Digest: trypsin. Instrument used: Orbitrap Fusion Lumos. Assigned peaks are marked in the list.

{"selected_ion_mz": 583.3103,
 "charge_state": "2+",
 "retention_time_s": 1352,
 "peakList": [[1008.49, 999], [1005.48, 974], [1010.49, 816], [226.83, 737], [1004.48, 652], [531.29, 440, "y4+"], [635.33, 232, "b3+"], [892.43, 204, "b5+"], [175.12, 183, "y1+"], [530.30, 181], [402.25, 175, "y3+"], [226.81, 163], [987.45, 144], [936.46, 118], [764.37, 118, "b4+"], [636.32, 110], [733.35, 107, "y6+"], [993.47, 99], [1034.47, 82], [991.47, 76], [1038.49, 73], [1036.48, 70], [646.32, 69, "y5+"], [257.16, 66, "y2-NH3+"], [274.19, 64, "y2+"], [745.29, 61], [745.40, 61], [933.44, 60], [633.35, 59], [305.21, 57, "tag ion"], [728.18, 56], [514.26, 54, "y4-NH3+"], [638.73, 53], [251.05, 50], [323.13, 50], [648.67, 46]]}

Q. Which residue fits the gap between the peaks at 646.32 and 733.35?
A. Gap of 87.03 observed, consistent with residue mass 87.03 for serine (S).

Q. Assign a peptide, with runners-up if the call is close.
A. [TMTpro]-QSDQ[Deamidated]QVR
Probability: 98%